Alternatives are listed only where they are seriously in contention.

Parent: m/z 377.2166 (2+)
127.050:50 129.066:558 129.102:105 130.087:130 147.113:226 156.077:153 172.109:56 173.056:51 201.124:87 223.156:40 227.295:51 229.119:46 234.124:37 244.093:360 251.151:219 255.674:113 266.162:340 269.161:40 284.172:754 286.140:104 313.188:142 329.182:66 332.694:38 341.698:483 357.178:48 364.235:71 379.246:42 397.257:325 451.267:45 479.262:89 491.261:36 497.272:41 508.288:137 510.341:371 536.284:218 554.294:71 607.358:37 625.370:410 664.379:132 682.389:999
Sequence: AGDLLHK (prob. 0.99)
Modified residues: none | Elemental formula: C33H56N10O10 | Theoretical neutral mass: 752.4181 Da | Observed mass: 752.419 Da
Interpreted peaks: {"147.113": "y1", "284.172": "y2", "397.257": "y3", "510.341": "y4", "255.674": "y4^2", "625.370": "y5", "313.188": "y5^2", "682.389": "y6", "341.698": "y6^2", "129.066": "b2", "244.093": "b3", "357.178": "b4", "129.102": "y1-H2O", "130.087": "y1-NH3", "266.162": "y2-H2O", "379.246": "y3-H2O", "607.358": "y5-H2O", "664.379": "y6-H2O", "332.694": "y6-H2O^2", "329.182": "a4", "173.056": "internal-GD", "201.124": "internal-DL-CO", "223.156": "internal-LH-CO", "229.119": "internal-DL", "251.151": "internal-LH", "286.140": "internal-GDL", "364.235": "internal-LLH", "479.262": "internal-DLLH"}

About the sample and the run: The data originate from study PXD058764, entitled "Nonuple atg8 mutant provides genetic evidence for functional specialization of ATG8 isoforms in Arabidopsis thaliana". Species: Arabidopsis thaliana. The sample: strain: Col-0; material: seedlings, 7-day-old; extract: streptavidin pull-down of biotinylated proteins, on-bead trypsin digest. Protease used: trypsin. For these measurements the instrument was Orbitrap Exploris 480 and fragmentation was done by HCD.